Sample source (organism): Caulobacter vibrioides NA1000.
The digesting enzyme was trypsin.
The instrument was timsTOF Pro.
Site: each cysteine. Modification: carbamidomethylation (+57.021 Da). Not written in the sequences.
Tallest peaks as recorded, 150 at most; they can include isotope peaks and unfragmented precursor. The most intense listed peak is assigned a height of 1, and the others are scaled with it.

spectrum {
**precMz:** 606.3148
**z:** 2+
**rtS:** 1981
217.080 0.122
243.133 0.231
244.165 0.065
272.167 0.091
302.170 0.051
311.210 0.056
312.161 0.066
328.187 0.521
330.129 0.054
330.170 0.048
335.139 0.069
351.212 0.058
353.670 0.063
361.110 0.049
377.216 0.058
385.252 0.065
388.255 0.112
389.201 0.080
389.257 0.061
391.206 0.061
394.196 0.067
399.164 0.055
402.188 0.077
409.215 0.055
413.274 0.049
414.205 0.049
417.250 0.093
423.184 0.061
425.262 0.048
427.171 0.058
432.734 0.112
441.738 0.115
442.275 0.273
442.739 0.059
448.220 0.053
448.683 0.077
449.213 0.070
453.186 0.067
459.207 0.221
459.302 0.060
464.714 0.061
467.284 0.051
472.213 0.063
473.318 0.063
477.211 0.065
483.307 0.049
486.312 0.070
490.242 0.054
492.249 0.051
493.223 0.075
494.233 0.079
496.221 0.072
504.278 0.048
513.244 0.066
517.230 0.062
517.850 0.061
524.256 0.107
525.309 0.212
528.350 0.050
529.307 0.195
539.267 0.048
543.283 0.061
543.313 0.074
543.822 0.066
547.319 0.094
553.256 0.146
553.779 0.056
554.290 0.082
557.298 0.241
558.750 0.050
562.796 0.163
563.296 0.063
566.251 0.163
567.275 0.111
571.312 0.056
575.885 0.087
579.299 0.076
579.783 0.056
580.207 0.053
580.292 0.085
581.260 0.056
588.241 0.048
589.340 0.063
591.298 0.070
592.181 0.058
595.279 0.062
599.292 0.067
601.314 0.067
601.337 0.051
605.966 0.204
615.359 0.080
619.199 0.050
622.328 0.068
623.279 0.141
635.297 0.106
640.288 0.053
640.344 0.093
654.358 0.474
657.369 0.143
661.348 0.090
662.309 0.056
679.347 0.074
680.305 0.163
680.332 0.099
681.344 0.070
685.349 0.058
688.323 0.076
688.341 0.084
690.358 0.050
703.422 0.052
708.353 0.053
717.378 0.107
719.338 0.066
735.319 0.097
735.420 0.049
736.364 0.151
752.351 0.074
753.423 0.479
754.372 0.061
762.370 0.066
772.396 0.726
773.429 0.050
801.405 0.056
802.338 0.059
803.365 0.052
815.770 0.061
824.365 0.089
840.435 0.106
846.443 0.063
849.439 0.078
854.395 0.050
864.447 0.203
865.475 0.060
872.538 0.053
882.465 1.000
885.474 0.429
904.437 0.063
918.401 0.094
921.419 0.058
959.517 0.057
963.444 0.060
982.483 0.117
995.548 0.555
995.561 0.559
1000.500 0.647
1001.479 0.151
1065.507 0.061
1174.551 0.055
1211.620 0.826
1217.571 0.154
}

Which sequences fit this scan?
1. SEIEVEHAGLK: confident

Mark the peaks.
b2 at 217.080; a3 at 302.170; b3-H2O at 312.161; b3 at 330.170; y7++ at 377.216; y4 at 388.255; y4 M+1 at 389.257; y8-H2O++ at 432.734; y8++ at 441.738; b4 at 459.207; b10-H2O++ at 524.256; y5 at 525.309; y10-NH3++ at 554.290; y10++ at 562.796; y10++ M+1 at 563.296; y6 at 654.358; y7-H2O at 735.420; y7 at 753.423; b7 at 824.365; y8-H2O at 864.447; y8 at 882.465; y9 at 995.548; b10 at 1065.507; parent at 1211.620

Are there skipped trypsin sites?
There are none.

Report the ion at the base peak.
It is y8 at m/z 882.465: the last 8 residues (EVEHAGLK), charge 1+.

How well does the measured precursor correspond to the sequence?
Calculated m/z 606.3170 implies an error of -3.6 ppm.